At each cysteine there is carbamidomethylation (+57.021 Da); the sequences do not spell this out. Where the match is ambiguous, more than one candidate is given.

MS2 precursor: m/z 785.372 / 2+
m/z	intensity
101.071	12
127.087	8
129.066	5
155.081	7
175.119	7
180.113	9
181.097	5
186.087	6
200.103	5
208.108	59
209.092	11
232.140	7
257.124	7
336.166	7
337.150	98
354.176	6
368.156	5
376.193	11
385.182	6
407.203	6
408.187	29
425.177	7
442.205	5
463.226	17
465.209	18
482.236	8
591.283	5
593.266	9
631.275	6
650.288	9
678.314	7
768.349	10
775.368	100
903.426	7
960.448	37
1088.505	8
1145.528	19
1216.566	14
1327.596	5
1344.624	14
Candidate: QPQAGQGQPSQSGSGR, probability 0.99
Calculated monoisotopic mass: 1568.7291 Da
Intensity explained: 90%
Cleavages seen: 13 of 15
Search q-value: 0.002
Protein's organism: Mus musculus
Neutral mass: 1568.729 Da
Order not shown by the fragments: Q1-P2, G13-S14
Fragment matches:
  101.071 a(1)
  129.066 internal AG
  175.119 y(1)
  186.087 internal GQ
  200.103 internal QA
  208.108 b(2)-18
  209.092 b(2)-17
  232.140 y(2)
  257.124 internal QAG
  336.166 b(3)-18
  337.150 b(3)-17
  354.176 b(3)
  376.193 y(4)
  385.182 internal QAGQ
  407.203 b(4)-18
  408.187 b(4)-17
  463.226 y(5)
  465.209 b(5)-17
  482.236 b(5)
  591.283 y(6)
  593.266 b(6)-17
  650.288 b(7)-17
  678.314 y(7)
  775.368 y(8)
  903.426 y(9)
  960.448 y(10)
  1088.505 y(11)
  1145.528 y(12)
  1216.566 y(13)
  1327.596 y(14)-17
  1344.624 y(14)

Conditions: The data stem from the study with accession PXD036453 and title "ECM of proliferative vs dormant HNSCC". Organisms in this study: Homo sapiens and Mus musculus. The study characterizes the extracellular matrix composition of proliferative versus dormant head and neck squamous cell carcinoma (HEp3) xenografts to identify ECM niche components that instruct tumor cell dormancy. Tumors were decellularized to enrich insoluble ECM proteins, which were analysed by label-free proteomics. Sample conditions: strain: HEp3; material: tumor xenograft; health: head and neck squamous cell carcinoma; tumor state: dormant; extract: decellularized ECM-enriched insoluble fraction. Protein digestion was performed with trypsin. Acquisition instrument: LTQ Orbitrap Velos.